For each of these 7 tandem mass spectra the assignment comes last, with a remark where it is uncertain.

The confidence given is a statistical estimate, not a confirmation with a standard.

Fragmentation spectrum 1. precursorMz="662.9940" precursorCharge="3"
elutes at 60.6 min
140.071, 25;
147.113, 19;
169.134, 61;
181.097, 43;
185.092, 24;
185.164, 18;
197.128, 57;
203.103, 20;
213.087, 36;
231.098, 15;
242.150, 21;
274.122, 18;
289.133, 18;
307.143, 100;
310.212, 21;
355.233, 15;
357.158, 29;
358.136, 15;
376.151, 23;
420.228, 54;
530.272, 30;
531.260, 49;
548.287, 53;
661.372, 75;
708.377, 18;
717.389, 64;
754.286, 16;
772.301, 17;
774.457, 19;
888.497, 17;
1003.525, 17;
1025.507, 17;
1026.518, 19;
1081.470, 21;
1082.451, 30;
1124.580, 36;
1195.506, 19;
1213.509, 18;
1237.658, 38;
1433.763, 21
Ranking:
  ETYC[+57.0215]PVIVDNLIQLC[+57.0215]K with a sodium ion in place of a proton (+21.982 Da); the site is not settled (0.90)
From protein: Large ribosomal subunit protein mL37 (MRPL37, Q9BZE1)
Taxon: Homo sapiens
Precursor neutral mass: 1985.960 Da
Matched peaks:
140.071, 25 ?;
147.113, 19 y1;
169.134, 61 int. PV-CO;
181.097, 43 ?;
185.092, 24 ?;
185.164, 18 ?;
197.128, 57 int. PV;
203.103, 20 a2;
213.087, 36 b2-H2O;
231.098, 15 b2;
242.150, 21 int. IQ;
274.122, 18 int. LC[+57.0215];
289.133, 18 y2-H2O;
307.143, 100 y2;
310.212, 21 int. PVI;
355.233, 15 int. LIQ;
357.158, 29 int. C[+57.0215]PV;
358.136, 15 ?;
376.151, 23 b3-H2O;
420.228, 54 y3;
530.272, 30 y4-H2O;
531.260, 49 y4-NH3;
548.287, 53 y4;
661.372, 75 y5;
708.377, 18 ?;
717.389, 64 y12++;
754.286, 16 ?;
772.301, 17 ?;
774.457, 19 y6;
888.497, 17 y7;
1003.525, 17 ?;
1025.507, 17 y8;
1026.518, 19 y8 iso1;
1081.470, 21 b9-H2O;
1082.451, 30 ?;
1124.580, 36 y9;
1195.506, 19 b10-H2O;
1213.509, 18 b10;
1237.658, 38 y10;
1433.763, 21 ?

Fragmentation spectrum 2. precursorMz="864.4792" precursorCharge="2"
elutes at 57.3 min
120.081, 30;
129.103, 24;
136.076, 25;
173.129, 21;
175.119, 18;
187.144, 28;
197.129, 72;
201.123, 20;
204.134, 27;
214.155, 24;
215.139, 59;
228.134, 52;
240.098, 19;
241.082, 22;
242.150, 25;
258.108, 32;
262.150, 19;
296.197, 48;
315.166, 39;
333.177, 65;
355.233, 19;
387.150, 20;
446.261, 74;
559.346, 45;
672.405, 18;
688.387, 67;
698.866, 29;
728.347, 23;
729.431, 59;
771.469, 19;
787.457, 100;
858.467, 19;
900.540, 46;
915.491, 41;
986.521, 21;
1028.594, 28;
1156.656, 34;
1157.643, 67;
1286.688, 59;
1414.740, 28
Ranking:
  LTVQEEQIVELIE[+57.0215]K (0.50)
  LTVQEEQIVELIEK[+57.0215] (0.25)
  another sequence or form (0.25)
Precursor neutral mass: 1726.944 Da
Matched peaks, assuming the first:
120.081, 30 ?;
129.103, 24 y1-H2O;
136.076, 25 ?;
173.129, 21 int. TV-CO;
175.119, 18 ?;
187.144, 28 a2;
197.129, 72 b2-H2O;
201.123, 20 int. TV;
204.134, 27 ?;
214.155, 24 int. QI-CO;
215.139, 59 b2;
228.134, 52 int. VQ;
240.098, 19 int. QE-H2O;
241.082, 22 ?;
242.150, 25 int. QI;
258.108, 32 int. QE;
262.150, 19 ?;
296.197, 48 b3-H2O;
315.166, 39 y2-H2O;
333.177, 65 y2;
355.233, 19 ?;
387.150, 20 int. QEE;
446.261, 74 y3;
559.346, 45 y4;
672.405, 18 ?;
688.387, 67 y5;
698.866, 29 y11-H2O++;
728.347, 23 ?;
729.431, 59 ?;
771.469, 19 ?;
787.457, 100 y6;
858.467, 19 ?;
900.540, 46 y7;
915.491, 41 ?;
986.521, 21 ?;
1028.594, 28 y8;
1156.656, 34 ?;
1157.643, 67 y9;
1286.688, 59 y10;
1414.740, 28 y11

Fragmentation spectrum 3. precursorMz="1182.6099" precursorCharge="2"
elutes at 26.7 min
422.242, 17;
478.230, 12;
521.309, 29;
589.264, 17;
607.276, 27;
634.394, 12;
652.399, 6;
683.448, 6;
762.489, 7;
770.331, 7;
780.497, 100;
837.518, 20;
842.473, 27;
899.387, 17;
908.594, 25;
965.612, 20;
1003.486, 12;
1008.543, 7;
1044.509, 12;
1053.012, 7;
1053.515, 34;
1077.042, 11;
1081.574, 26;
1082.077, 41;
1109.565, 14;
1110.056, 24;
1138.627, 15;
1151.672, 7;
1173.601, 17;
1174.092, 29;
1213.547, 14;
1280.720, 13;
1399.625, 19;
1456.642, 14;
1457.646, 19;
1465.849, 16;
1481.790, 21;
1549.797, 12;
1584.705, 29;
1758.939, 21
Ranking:
  SDFKEYEK[+57.0215]EQDKPPNLVLK (0.70)
  another sequence or form (0.30)
Precursor neutral mass: 2363.205 Da
Matched peaks:
422.242, 17 int. PPNL;
478.230, 12 b4;
521.309, 29 int. PPNLV;
589.264, 17 b5-H2O;
607.276, 27 b5;
634.394, 12 int. PPNLVL;
652.399, 6 ?;
683.448, 6 y6;
762.489, 7 ?;
770.331, 7 b6;
780.497, 100 y7;
837.518, 20 ?;
842.473, 27 ?;
899.387, 17 b7;
908.594, 25 y8;
965.612, 20 ?;
1003.486, 12 b16++;
1008.543, 7 ?;
1044.509, 12 b17-NH3++;
1053.012, 7 b17++;
1053.515, 34 ?;
1077.042, 11 ?;
1081.574, 26 y17++;
1082.077, 41 y17++ iso1;
1109.565, 14 b18++;
1110.056, 24 ?;
1138.627, 15 ?;
1151.672, 7 y10;
1173.601, 17 prec-H2O++;
1174.092, 29 prec-NH3++;
1213.547, 14 b9;
1280.720, 13 y11;
1399.625, 19 ?;
1456.642, 14 b11;
1457.646, 19 b11 iso1;
1465.849, 16 y12;
1481.790, 21 ?;
1549.797, 12 ?;
1584.705, 29 b12;
1758.939, 21 ?

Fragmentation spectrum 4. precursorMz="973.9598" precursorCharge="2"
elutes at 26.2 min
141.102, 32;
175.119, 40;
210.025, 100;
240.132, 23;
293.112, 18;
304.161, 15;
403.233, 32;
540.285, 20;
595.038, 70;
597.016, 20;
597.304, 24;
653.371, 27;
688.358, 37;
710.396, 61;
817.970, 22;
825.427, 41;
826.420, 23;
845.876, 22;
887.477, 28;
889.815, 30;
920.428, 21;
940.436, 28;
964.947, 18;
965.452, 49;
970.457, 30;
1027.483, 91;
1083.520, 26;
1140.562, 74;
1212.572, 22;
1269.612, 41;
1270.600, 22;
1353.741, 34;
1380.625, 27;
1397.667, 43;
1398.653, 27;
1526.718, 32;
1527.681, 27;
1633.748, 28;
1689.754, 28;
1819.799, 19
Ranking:
  KEYEQELSDDLH[+57.0215]VER (0.55)
  KEYEQELSDD[+57.0215]LHVER (0.20)
  another sequence or form (0.25)
Precursor neutral mass: 1945.905 Da
Matched peaks, assuming the first:
141.102, 32 ?;
175.119, 40 y1;
210.025, 100 ?;
240.132, 23 b2-H2O;
293.112, 18 int. EY;
304.161, 15 y2;
403.233, 32 y3;
540.285, 20 ?;
595.038, 70 ?;
597.016, 20 ?;
597.304, 24 y4;
653.371, 27 ?;
688.358, 37 ?;
710.396, 61 y5;
817.970, 22 ?;
825.427, 41 y6;
826.420, 23 ?;
845.876, 22 ?;
887.477, 28 ?;
889.815, 30 ?;
920.428, 21 b7;
940.436, 28 y7;
964.947, 18 prec-H2O++;
965.452, 49 prec-NH3++;
970.457, 30 ?;
1027.483, 91 y8;
1083.520, 26 ?;
1140.562, 74 y9;
1212.572, 22 ?;
1269.612, 41 y10;
1270.600, 22 ?;
1353.741, 34 ?;
1380.625, 27 y11-NH3;
1397.667, 43 y11;
1398.653, 27 ?;
1526.718, 32 y12;
1527.681, 27 b12-NH3;
1633.748, 28 ?;
1689.754, 28 y13;
1819.799, 19 ?

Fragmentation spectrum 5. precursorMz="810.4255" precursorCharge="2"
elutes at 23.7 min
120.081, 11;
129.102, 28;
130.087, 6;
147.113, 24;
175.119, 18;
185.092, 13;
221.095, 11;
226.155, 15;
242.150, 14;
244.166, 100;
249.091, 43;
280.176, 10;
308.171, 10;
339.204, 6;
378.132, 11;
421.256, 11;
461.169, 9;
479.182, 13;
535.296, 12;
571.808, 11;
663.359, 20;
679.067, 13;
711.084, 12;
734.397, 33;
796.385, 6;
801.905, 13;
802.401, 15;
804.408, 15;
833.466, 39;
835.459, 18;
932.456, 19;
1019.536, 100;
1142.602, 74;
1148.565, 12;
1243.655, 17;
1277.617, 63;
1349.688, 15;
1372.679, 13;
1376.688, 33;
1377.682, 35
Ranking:
  [+57.0215]-HLLNQAVGEEEVPK (0.35)
  H[+57.0215]LLNQAVGEEEVPK (0.30)
  another sequence or form (0.35)
Precursor neutral mass: 1618.836 Da
Matched peaks, assuming the first:
120.081, 11 ?;
129.102, 28 y1-H2O;
130.087, 6 y1-NH3;
147.113, 24 y1;
175.119, 18 ?;
185.092, 13 ?;
221.095, 11 ?;
226.155, 15 y2-H2O;
242.150, 14 ?;
244.166, 100 y2;
249.091, 43 ?;
280.176, 10 a2;
308.171, 10 b2;
339.204, 6 ?;
378.132, 11 ?;
421.256, 11 b3;
461.169, 9 ?;
479.182, 13 ?;
535.296, 12 b4;
571.808, 11 ?;
663.359, 20 b5;
679.067, 13 ?;
711.084, 12 ?;
734.397, 33 b6;
796.385, 6 ?;
801.905, 13 prec-NH3++;
802.401, 15 prec-NH3++ iso1;
804.408, 15 ?;
833.466, 39 b7;
835.459, 18 ?;
932.456, 19 ?;
1019.536, 100 b9;
1142.602, 74 ?;
1148.565, 12 b10;
1243.655, 17 ?;
1277.617, 63 b11;
1349.688, 15 ?;
1372.679, 13 ?;
1376.688, 33 b12;
1377.682, 35 b12 iso1

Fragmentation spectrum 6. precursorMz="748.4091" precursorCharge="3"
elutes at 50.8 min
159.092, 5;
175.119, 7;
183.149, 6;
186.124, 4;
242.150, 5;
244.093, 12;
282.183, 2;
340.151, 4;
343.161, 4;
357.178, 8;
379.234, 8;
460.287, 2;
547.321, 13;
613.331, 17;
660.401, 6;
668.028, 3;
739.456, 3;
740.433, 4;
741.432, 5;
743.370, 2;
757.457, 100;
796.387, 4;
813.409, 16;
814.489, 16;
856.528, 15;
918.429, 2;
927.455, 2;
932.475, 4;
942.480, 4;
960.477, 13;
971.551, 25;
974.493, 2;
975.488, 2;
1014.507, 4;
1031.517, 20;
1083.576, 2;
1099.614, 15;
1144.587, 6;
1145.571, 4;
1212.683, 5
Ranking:
  [+57.0215]-IKAQDEAFALQDVPLSSVVR (0.60)
  IK[+57.0215]AQDEAFALQDVPLSSVVR (0.10)
  another sequence or form (0.30)
Precursor neutral mass: 2242.205 Da
Matched peaks, assuming the first:
159.092, 5 ?;
175.119, 7 y1;
183.149, 6 ?;
186.124, 4 ?;
242.150, 5 int. LQ;
244.093, 12 int. QD;
282.183, 2 b2-NH3;
340.151, 4 ?;
343.161, 4 int. QDV;
357.178, 8 int. LQD;
379.234, 8 y7++;
460.287, 2 y4;
547.321, 13 y5;
613.331, 17 b5;
660.401, 6 y6;
668.028, 3 ?;
739.456, 3 ?;
740.433, 4 y7-NH3;
741.432, 5 ?;
743.370, 2 ?;
757.457, 100 y7;
796.387, 4 b7-NH3;
813.409, 16 b7;
814.489, 16 ?;
856.528, 15 y8;
918.429, 2 ?;
927.455, 2 ?;
932.475, 4 ?;
942.480, 4 ?;
960.477, 13 b8;
971.551, 25 y9;
974.493, 2 ?;
975.488, 2 ?;
1014.507, 4 ?;
1031.517, 20 b9;
1083.576, 2 ?;
1099.614, 15 y10;
1144.587, 6 ?;
1145.571, 4 ?;
1212.683, 5 y11

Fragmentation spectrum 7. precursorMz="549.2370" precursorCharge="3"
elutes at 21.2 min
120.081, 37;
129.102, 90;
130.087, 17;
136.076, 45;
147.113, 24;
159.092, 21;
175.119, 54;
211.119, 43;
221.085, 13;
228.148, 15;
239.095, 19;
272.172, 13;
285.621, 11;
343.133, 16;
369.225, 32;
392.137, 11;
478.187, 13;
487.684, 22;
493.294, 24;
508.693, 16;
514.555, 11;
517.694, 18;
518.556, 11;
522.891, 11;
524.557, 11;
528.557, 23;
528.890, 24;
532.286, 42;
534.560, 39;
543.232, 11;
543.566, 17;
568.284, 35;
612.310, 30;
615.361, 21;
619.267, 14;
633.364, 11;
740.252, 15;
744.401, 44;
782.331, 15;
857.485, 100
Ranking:
  ARPATDSFDDYPPR + a calcium ion in place of two protons (+37.947 Da) (site open) (0.90)
From protein: Eukaryotic translation initiation factor 4B (EIF4B, P23588)
Taxon: Homo sapiens
Precursor neutral mass: 1644.689 Da
Matched peaks:
120.081, 37 imm(F);
129.102, 90 ?;
130.087, 17 ?;
136.076, 45 imm(Y);
147.113, 24 ?;
159.092, 21 ?;
175.119, 54 y1;
211.119, 43 b2-NH3;
221.085, 13 ?;
228.148, 15 b2;
239.095, 19 ?;
272.172, 13 y2;
285.621, 11 ?;
343.133, 16 y5++;
369.225, 32 y3;
392.137, 11 y6-NH3++;
478.187, 13 ?;
487.684, 22 ?;
493.294, 24 ?;
508.693, 16 y8-H2O++;
514.555, 11 ?;
517.694, 18 y8++;
518.556, 11 ?;
522.891, 11 ?;
524.557, 11 ?;
528.557, 23 ?;
528.890, 24 ?;
532.286, 42 y4;
534.560, 39 ?;
543.232, 11 prec-H2O+++;
543.566, 17 prec-NH3+++;
568.284, 35 ?;
612.310, 30 b6;
615.361, 21 ?;
619.267, 14 ?;
633.364, 11 ?;
740.252, 15 ?;
744.401, 44 ?;
782.331, 15 ?;
857.485, 100 ?

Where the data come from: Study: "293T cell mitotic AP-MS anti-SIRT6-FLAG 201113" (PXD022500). Material from Homo sapiens was analysed. Conditions of this sample: strain: HEK293T; material: cells; treatment: paclitaxel (mitotic arrest); time: mitosis; medium: DMEM with 10% fetal bovine serum; extract: anti-FLAG immunoprecipitation, in-gel digest. Proteins were proteolysed with trypsin. Data were collected with HCD fragmentation on Q Exactive HF.